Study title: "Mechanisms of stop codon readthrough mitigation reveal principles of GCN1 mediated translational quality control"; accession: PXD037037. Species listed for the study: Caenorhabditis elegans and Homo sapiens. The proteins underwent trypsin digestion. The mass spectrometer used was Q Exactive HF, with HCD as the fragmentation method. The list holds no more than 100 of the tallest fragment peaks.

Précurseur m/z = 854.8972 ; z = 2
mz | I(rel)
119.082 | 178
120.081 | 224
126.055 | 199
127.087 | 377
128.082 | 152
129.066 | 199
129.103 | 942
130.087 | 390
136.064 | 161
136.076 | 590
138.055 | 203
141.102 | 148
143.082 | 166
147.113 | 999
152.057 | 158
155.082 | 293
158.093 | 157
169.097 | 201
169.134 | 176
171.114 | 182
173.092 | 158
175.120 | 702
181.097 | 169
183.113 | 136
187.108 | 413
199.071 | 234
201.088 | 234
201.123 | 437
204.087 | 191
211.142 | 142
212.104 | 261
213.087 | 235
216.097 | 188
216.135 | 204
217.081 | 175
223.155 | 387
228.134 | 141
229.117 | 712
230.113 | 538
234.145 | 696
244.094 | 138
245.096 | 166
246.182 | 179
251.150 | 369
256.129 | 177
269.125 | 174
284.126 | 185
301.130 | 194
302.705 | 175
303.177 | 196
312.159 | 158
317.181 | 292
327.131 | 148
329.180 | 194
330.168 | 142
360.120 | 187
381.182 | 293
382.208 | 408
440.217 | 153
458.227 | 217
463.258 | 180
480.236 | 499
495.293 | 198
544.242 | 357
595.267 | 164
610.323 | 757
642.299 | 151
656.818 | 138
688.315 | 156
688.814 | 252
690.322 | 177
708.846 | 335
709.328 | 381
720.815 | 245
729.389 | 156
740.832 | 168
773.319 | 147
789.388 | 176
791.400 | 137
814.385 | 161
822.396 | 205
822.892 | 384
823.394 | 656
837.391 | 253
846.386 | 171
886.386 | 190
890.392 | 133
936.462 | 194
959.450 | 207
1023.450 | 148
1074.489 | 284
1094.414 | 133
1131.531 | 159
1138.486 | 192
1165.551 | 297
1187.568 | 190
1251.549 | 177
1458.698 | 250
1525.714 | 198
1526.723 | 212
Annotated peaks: 129.10 [y1-H2O] | 130.09 [y1-NH3] | 136.08 [Imm-Y] | 147.11 [y1] | 201.12 [a2] | 216.14 [y2-H2O] | 229.12 [b2] | 234.15 [y2] | 312.16 [b3-H2O] | 317.18 [y3-CH4SO] | 330.17 [b3] | 381.18 [y3] | 440.22 [b4-H2O] | 458.23 [b4] | 544.24 [y4] | 690.32 [y11^2] | 708.85 [y12-CH4SO^2] | 740.83 [y12^2] | 773.32 [y6] | 822.40 [y7-CH4SO] | 822.89 [precursor-CH4SO^2] | 823.39 [b7] | 846.39 [precursor-NH3^2] | 886.39 [y7] | 936.46 [b8] | 1023.45 [y8] | 1074.49 [y9-CH4SO] | 1138.49 [y9] | 1165.55 [b10] | 1187.57 [y10-CH4SO] | 1251.55 [y10]
Matches:
- LDTQLDHLNDYM(ox)SK [99%]
Mods: oxidation on M12
Formula: C72H113N19O27S
Calculated mass: 1707.7774 Da
Share of listed intensity explained: 40%
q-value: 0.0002
Protein's organism: Caenorhabditis elegans
Neutral mass: 1707.780 Da